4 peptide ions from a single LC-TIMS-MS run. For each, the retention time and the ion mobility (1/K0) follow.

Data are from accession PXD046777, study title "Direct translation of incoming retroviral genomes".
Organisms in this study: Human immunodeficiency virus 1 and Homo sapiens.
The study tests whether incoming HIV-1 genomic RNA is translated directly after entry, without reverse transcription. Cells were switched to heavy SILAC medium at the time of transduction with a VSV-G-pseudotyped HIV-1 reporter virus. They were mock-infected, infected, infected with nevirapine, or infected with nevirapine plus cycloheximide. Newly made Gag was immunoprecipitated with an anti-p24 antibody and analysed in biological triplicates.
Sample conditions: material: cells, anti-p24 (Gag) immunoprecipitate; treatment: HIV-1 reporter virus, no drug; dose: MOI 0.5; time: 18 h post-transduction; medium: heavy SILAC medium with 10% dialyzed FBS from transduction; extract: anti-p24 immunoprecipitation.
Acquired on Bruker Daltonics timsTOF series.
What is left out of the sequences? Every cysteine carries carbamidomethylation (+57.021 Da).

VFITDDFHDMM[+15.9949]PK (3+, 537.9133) RT 23.8 min; 1/K0 = 0.864
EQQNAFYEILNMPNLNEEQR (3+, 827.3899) RT 35.9 min; 1/K0 = 0.958
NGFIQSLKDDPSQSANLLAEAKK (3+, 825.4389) RT 23.4 min; 1/K0 = 1.081
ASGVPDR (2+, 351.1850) RT 4.1 min; 1/K0 = 0.696